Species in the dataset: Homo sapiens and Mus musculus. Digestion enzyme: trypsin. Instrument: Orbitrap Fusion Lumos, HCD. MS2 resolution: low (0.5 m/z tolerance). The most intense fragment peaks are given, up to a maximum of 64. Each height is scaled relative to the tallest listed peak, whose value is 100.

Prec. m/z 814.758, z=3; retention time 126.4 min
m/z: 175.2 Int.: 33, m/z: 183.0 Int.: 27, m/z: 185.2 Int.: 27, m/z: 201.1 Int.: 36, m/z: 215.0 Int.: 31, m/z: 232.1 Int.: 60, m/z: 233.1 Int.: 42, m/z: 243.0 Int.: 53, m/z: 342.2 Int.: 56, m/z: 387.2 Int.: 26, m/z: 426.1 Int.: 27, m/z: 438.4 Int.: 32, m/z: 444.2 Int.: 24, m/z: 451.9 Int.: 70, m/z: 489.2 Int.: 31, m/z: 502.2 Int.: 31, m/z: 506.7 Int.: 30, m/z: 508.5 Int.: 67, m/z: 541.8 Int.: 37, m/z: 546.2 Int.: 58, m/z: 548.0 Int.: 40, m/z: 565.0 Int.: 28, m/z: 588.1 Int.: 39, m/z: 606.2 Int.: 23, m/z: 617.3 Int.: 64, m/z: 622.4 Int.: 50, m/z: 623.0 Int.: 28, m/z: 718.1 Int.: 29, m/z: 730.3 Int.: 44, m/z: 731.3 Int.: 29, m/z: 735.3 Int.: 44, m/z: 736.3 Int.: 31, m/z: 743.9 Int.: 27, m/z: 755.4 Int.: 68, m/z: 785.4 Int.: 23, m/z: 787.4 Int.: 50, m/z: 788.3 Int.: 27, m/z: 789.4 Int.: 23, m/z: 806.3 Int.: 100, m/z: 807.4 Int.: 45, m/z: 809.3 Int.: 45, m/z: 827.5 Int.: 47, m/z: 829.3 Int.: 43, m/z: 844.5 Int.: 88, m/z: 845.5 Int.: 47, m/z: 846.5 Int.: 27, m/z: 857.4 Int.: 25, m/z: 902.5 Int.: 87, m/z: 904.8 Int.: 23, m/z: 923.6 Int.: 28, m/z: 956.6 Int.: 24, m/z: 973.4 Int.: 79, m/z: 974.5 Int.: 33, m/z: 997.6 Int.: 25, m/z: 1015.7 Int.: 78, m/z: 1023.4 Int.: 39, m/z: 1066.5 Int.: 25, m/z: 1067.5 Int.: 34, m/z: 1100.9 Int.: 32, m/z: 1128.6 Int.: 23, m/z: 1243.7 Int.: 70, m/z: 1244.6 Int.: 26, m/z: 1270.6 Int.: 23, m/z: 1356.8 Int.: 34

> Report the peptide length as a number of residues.
Residues: 23.

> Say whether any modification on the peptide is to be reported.
Negative.

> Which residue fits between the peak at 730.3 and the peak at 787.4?
That is a gap of 57.1, so it matches glycine (G) (residue mass 57.0).

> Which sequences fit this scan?
RTDEPGVFILDLLEGGLAAQDGR
ID confidence: near certain
Close rivals: none

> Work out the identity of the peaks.
y1 = 175.2, y2 = 232.1, b8^2+ = 451.9, b4 = 502.2, b9^2+ = 508.5, y5 = 546.2, b10^2+ = 565.0, y6 = 617.3, b11^2+ = 622.4, y7 = 730.3, b13^2+ = 735.3, b7 = 755.4, y8 = 787.4, y8 isotope = 788.3, y9 or y16^2+ = 844.5, b16^2+ = 857.4, b8 = 902.5, y10 = 973.4, y10 isotope = 974.5, b9-H2O = 997.6, b9 = 1015.7, b10 = 1128.6, b11 = 1243.7, b11 isotope = 1244.6, b12 = 1356.8

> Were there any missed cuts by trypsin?
1: after R1.